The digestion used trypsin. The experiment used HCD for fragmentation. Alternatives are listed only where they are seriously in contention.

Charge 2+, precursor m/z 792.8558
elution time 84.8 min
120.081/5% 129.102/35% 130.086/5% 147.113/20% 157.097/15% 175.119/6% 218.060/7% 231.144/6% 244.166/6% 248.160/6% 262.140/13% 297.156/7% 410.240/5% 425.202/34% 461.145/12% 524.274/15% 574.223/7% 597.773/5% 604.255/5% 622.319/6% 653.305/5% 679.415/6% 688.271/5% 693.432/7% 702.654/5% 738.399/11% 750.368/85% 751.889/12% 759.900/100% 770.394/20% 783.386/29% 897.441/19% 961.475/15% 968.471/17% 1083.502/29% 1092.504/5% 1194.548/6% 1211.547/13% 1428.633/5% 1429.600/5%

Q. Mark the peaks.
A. y1 = 147.113; y2 = 262.140; y3 = 425.202; y4 = 524.274; y5 = 653.305; y6 = 750.368; y7 = 897.441; y8 = 968.471; y9 = 1083.502; y10 = 1211.547; y12 = 1428.633; b1 = 157.097; b6 = 688.271; y1-NH3 = 130.086; y10-NH3 = 1194.548; y10-NH3^2+ = 597.773; a1 = 129.102; internal GC(+57.02) = 218.060; internal GC(+57.02)QD = 461.145; F immonium = 120.081

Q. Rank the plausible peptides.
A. (+43.01)-LGC(+57.02)QDAFPEVYDK, near certain, 99%

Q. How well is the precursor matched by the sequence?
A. m/z (calc) = 792.8536; error = +2.8 ppm.

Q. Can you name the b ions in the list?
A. b1 and b6.

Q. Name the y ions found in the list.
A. y1, y2, y3, y4, y5, y6, y7, y8, y9, y10 and y12.